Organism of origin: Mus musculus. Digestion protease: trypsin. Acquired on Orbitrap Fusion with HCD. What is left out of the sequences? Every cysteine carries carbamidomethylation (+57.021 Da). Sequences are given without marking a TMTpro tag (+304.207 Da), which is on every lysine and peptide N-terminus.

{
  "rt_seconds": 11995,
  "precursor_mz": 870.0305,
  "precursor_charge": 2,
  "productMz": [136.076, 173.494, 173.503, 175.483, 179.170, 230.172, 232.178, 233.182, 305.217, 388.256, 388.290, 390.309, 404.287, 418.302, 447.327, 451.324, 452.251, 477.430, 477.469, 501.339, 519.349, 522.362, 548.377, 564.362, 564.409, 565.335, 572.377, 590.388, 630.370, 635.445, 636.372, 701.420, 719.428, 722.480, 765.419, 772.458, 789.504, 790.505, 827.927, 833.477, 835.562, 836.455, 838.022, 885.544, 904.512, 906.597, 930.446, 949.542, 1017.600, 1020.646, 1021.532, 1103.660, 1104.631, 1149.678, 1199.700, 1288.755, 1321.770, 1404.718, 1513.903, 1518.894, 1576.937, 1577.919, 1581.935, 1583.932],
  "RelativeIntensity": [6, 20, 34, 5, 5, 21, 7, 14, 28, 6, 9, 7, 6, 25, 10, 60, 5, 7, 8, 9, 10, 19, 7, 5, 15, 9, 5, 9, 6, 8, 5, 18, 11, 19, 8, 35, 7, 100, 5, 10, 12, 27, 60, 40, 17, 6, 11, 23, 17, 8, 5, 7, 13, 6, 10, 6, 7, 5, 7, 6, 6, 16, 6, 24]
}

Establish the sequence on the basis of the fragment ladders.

At charge 2+, a precursor m/z of 870.0305 gives a neutral mass of 1738.046 Da.

Here is the y series, read from the C-terminus and starting from water plus a proton (19.018):
y1 451.324: +432.306 = K(+304.21)
y2 522.362: +71.038 = A
y3 635.445: +113.083 = L/I
y4 722.480: +87.035 = S
y5 835.562: +113.082 = L/I
y6 906.597: +71.035 = A
y7 1020.646: +114.049 = N
y8 1149.678: +129.032 = E
y10 1321.770: +172.092 = a gap that could be A + T
Gap from the last y ion to MH+: 417.28 = L/I with the terminal +304.21

Beginning at a proton (1.007), read the b ions from the N-terminus:
b1 418.302: +417.295 = L/I with the terminal +304.21
b2 519.349: +101.047 = T
b3 590.388: +71.039 = A
b4 719.428: +129.040 = E
b5 833.477: +114.049 = N
b6 904.512: +71.035 = A
b7 1017.600: +113.088 = L/I
b8 1104.631: +87.031 = S
b10 1288.755: +184.124 = a gap that could be A + L/I
Interval from the last b ion to the full peptide (MH+ less H2O): 432.29 = K(+304.21)

Record: peptide LTAENALSLAK, matched; mass 1738.049 Da, calculated. The masses do not tell L from I, so that choice is not read from the ladders.

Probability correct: 99%
Annotation:
m/z 305.217: cleaved tag
m/z 390.309: a1+
m/z 418.302: b1+
m/z 451.324: y1+
m/z 501.339: b2-H2O+
m/z 519.349: b2+
m/z 522.362: y2+
m/z 572.377: b3-H2O+
m/z 590.388: b3+
m/z 635.445: y3+
m/z 701.420: b4-H2O+
m/z 719.428: b4+
m/z 722.480: y4+
m/z 833.477: b5+
m/z 835.562: y5+
m/z 904.512: b6+
m/z 906.597: y6+
m/z 1017.600: b7+
m/z 1020.646: y7+
m/z 1104.631: b8+
m/z 1149.678: y8+
m/z 1199.700: b9-H2O+
m/z 1288.755: b10+
m/z 1321.770: y10+
Likely also present: M[Oxidation]IAEAIPELK (2+), giving y2+ 564.409, b2+ 565.335, b3+ 636.372, b4+ 765.419, y4+ 790.505, b5+ 836.455, b6+ 949.542